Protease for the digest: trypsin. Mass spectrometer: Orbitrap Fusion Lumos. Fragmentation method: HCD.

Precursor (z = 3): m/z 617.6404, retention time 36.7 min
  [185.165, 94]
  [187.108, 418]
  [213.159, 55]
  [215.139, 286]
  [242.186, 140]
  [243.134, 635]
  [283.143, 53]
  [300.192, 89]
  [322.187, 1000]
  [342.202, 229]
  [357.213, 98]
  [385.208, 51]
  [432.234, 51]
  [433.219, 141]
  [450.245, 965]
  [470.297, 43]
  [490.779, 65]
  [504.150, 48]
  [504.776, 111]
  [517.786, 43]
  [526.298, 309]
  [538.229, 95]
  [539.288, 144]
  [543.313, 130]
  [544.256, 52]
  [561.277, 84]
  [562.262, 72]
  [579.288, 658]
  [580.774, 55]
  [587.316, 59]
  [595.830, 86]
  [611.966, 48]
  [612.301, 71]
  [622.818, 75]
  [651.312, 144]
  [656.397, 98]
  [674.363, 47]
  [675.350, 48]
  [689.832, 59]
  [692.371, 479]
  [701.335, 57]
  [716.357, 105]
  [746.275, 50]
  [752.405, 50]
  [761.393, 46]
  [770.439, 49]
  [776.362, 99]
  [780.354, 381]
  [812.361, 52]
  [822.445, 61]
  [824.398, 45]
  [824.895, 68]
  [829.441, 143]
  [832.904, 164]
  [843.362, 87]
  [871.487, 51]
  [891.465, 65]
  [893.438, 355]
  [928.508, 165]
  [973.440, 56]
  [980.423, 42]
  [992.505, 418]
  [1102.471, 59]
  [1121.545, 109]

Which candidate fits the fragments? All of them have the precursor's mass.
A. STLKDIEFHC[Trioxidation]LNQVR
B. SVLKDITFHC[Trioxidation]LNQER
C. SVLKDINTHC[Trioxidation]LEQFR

Answer: C, SVLKDINTHC[Trioxidation]LEQFR. Totals of matched b and y ions: 1 for A, 6 for B and 16 for C.

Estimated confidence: 90%
Peak assignments: 322.187 [y(2)], 450.245 [y(3)], 579.288 [y(4)], 243.134 [LE internal], 692.371 [y(5)], 187.108 [b(2)], 215.139 [LE-28 internal], 832.904 [y(13)(2+)], 433.219 [y(3)-17], 242.186 [LK internal], 543.313 [b(5)], 504.776 [b(9)(2+)], 776.362 [y(12)(2+)], 357.213 [LKD internal], 656.397 [b(6)], 185.165 [VL-28 internal], 300.192 [b(3)], 843.362 [y(6)], 561.277 [y(4)-18], 562.262 [y(4)-17], 612.301 [precursor-17(3+) 13C], 824.895 [y(13)-17(2+) 13C], 701.335 [b(12)(2+)], 213.159 [VL internal], 871.487 [b(8)], 432.234 [y(3)-18], 770.439 [b(7)], 675.350 [y(5)-17], 611.966 [precursor-17(3+)], 504.150 [NTHC[Trioxidation] internal], 674.363 [y(5)-18], 824.398 [y(13)-17(2+)], 470.297 [LKDI internal], 980.423 [y(7)]